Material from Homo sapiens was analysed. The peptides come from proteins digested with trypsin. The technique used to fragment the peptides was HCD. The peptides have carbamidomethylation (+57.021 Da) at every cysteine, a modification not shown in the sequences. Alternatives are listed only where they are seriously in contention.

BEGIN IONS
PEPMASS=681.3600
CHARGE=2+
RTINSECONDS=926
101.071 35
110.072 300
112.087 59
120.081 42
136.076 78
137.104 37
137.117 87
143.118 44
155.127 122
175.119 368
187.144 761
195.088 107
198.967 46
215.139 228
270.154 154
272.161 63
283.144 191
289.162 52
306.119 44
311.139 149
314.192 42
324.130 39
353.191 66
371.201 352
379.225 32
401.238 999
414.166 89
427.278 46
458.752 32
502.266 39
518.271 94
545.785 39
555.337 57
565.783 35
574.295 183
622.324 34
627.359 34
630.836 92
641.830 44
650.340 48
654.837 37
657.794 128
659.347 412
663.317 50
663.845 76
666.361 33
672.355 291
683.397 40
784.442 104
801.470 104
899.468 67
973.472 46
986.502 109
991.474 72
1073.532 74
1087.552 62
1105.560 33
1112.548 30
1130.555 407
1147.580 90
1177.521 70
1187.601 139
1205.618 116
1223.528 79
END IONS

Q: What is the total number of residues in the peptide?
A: The peptide has 12 residues.

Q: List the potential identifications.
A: TLGSSDTQQLRR
Confidence in the match: 0.99
Next best: none

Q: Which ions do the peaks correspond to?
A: [(401.238, "y6(2+)"), (187.144, "a2"), (1130.555, "y10-NH3"), (175.119, "y1"), (672.355, "precursor-H2O(2+)"), (215.139, "b2"), (574.295, "y10(2+)"), (1187.601, "b11"), (986.502, "y8-NH3"), (784.442, "y6-NH3"), (801.470, "y6"), (630.836, "y11(2+)"), (1147.580, "y10"), (1073.532, "y9-NH3"), (899.468, "y7-NH3"), (272.161, "b3"), (112.087, "imm R-NH3"), (555.337, "y4-NH3"), (427.278, "y3-NH3"), (314.192, "y2-NH3"), (683.397, "y5-NH3"), (502.266, "y8(2+)"), (545.785, "y9(2+)"), (101.071, "imm Q"), (565.783, "y10-NH3(2+)"), (622.324, "y11-NH3(2+)"), (458.752, "y7(2+)")]

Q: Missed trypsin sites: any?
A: Yes, 1: after R11.